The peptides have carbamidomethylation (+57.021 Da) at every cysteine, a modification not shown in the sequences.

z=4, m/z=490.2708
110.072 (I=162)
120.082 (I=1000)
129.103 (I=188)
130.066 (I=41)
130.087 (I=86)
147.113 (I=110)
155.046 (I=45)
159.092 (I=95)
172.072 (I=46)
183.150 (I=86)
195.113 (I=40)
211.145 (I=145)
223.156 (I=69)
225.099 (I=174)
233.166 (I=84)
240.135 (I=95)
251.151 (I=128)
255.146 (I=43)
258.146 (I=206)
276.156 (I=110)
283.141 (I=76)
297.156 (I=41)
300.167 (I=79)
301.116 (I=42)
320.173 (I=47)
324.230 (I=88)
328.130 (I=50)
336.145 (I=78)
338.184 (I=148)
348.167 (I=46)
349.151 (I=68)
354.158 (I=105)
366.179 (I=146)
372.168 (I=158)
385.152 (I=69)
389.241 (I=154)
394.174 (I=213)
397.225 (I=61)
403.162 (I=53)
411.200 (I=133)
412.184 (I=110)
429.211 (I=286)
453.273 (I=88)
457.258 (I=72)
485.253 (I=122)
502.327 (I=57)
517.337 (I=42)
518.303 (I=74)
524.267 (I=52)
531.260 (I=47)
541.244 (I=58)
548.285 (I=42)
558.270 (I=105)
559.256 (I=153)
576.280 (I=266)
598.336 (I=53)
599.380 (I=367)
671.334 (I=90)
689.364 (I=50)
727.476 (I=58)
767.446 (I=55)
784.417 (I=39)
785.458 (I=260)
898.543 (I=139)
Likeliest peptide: KGNEFLFSHLWPLIEK
How sure: 99%
Also possible: none
Monoisotopic mass: 1957.0462 Da; Precursor mass error: +4.0 ppm; Neutral mass: 1957.054 Da; Order not shown by the fragments: K1-N3, F7-S8
Annotated peaks:
y1	147.11
y2	276.16
y3	389.24
y4	502.33
y5	599.38
y6	785.46
y7	898.54
y8^2	518.30
b3	300.17
b4	429.21
b5	576.28
b6	689.36
y1-H2O	129.10
y1-NH3	130.09
y2-H2O	258.15
y6-H2O	767.45
b3-NH3	283.14
b4-H2O	411.20
b4-NH3	412.18
b5-H2O	558.27
b5-NH3	559.26
a5	548.29
GN internal	172.07
PL-CO internal	183.15
PL internal	211.15
HL-CO internal	223.16
SH internal	225.10
HL internal	251.15
GNE internal	301.12
SHL-H2O internal	320.17
PLI internal	324.23
SHL internal	338.18
FSH-H2O internal	354.16
FSH internal	372.17
LWP internal	397.23
PLIE internal	453.27
LFSH internal	485.25
SHLW internal	524.27
imm(H)	110.07
imm(F)	120.08
imm(W)	159.09

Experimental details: The biological source of the sample is Homo sapiens. Tandem mass spectra were obtained by HCD.